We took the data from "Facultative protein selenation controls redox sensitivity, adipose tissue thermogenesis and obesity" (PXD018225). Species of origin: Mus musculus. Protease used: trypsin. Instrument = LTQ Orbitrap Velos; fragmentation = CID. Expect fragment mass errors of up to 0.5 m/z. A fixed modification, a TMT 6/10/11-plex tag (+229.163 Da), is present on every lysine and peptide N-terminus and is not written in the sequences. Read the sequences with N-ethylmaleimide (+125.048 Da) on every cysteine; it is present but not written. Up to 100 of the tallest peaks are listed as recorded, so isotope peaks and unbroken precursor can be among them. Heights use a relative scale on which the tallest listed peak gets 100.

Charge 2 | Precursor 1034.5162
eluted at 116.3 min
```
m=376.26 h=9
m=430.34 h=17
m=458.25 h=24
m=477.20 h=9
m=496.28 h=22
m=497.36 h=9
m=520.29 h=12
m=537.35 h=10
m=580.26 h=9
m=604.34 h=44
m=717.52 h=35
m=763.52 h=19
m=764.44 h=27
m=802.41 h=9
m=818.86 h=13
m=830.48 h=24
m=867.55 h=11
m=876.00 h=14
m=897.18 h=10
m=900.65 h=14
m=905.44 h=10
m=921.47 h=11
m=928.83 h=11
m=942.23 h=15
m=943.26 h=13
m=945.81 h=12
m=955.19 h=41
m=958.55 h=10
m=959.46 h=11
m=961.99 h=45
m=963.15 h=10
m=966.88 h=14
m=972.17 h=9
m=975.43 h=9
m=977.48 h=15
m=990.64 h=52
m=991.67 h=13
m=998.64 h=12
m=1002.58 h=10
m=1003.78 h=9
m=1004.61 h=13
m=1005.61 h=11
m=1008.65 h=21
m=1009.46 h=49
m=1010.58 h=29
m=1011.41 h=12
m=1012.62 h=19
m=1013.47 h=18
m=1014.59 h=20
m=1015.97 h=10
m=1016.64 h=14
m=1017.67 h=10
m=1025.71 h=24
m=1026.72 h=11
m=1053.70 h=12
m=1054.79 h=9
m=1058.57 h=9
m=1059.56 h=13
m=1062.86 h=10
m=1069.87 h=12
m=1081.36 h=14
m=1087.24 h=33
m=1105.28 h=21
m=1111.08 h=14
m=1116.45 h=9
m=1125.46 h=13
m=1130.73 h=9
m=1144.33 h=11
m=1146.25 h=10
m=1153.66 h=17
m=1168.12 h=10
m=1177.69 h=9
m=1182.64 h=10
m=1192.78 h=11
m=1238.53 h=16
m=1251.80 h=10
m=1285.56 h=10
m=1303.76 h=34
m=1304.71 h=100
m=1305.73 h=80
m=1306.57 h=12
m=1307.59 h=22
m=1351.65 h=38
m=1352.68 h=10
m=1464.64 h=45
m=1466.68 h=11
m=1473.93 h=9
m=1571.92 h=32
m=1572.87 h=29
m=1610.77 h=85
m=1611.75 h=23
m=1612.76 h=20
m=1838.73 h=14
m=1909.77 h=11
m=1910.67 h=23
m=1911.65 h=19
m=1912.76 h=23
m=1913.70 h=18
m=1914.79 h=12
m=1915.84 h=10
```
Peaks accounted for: y1 376.26, a1 430.34, b1 458.25, b2-H2O 537.35, y2 604.34, y3 717.52, y4 830.48, precursor-H2O^2 1025.71, b5 1125.46, b6 1238.53, y7 1285.56, b7 1351.65, b7 13C 1352.68, b8 1464.64, y9 1610.77, y9 13C 1611.75
Proposed sequence: CPCNCLLICK
Assignment confidence: secure
Lower-ranked matches: none close
Mods: only the fixed ones
Calculated monoisotopic mass: 2067.0067 Da
Order taken from the database: P2-C3, N4-C5